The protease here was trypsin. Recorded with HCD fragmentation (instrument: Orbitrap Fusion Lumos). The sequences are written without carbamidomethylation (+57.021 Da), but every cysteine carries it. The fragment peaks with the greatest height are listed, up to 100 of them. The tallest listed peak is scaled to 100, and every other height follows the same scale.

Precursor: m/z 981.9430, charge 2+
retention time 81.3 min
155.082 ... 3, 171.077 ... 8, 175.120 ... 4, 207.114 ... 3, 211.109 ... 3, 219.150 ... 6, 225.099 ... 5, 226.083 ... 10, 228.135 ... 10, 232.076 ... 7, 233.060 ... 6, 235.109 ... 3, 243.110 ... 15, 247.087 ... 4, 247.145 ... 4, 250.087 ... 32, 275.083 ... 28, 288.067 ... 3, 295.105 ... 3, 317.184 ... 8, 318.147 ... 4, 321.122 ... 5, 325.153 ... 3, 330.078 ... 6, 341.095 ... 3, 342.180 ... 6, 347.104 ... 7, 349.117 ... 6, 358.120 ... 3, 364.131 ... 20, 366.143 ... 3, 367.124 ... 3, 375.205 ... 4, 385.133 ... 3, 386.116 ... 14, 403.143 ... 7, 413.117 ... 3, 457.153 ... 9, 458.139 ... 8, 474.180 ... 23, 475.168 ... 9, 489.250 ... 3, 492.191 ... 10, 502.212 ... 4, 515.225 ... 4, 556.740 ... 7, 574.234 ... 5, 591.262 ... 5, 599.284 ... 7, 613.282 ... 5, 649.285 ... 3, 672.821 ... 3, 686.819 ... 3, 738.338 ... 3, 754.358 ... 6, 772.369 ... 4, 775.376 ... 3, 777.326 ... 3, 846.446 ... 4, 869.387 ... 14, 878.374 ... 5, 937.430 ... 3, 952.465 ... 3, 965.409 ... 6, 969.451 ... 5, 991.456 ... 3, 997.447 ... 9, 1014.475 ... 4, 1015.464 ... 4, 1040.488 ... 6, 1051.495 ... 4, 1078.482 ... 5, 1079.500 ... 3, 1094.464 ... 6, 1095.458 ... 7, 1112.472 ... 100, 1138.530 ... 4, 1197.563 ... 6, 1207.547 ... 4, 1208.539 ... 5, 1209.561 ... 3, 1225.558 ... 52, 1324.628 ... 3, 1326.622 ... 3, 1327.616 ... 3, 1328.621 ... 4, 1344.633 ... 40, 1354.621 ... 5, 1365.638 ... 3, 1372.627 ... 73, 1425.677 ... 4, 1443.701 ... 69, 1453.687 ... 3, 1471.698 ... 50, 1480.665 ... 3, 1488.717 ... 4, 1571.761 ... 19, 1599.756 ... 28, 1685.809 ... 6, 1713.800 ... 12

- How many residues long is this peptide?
  Length: 16 residues.

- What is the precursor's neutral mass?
  First m/z − 1.00728, then × 2: 1961.871 Da.

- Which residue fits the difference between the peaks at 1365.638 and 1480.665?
  For a gap of 115.027, the match is aspartate (D), with residue mass 115.027.

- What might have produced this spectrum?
    FSTFDRDQDLFVQNCA (confidence 99%)

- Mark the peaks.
  y2 +CA at 250.087, y3 +N at 364.131, y4 +Q at 492.191, y5 +V at 591.262, y11 at 1365.638, y12 +D at 1480.665, b2 +FS at 235.109, b6 at 754.358, b7 +D at 869.387, b8 +Q at 997.447, b9 +D at 1112.472, b9²⁺ at 556.740, b10 +L at 1225.558, b10²⁺ at 613.282, b11 +F at 1372.627, b11²⁺ at 686.819, b12 +V at 1471.698, b13 +Q at 1599.756, b14 +N at 1713.800, y2-H2O at 232.076, y3-NH3 at 347.104, y4-H2O at 474.180, y4-NH3 at 475.168, y5-NH3 at 574.234, b3-H2O at 318.147, b9-H2O at 1094.464, b10-H2O at 1207.547, b10-NH3 at 1208.539, b11-H2O at 1354.621, b12-H2O at 1453.687, a2 at 207.114, a8 at 969.451, a10 at 1197.563, a11 at 1344.633, a12 at 1443.701, a13 at 1571.761, a14 at 1685.809, internal FV-CO at 219.150, internal VQ at 228.135, internal QN at 243.110, internal NC-CO at 247.087, internal FV at 247.145, internal NC at 275.083, internal VQN at 342.180, internal FVQ at 375.205, internal QNC at 403.143, internal FVQN at 489.250, internal VQNC at 502.212, internal DRDQ at 515.225, b9-H2O iso1 at 1095.458

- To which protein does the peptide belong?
  Microfibril-associated glycoprotein 4 (MFAP4, P55083), residues 185 to 200.

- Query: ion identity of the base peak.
  The signal at m/z 1112.472 corresponds to b9, namely the first 9 residues (FSTFDRDQD), charge 1+.

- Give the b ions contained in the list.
  b2, b6, b7, b8, b9, b10, b11, b12, b13 and b14.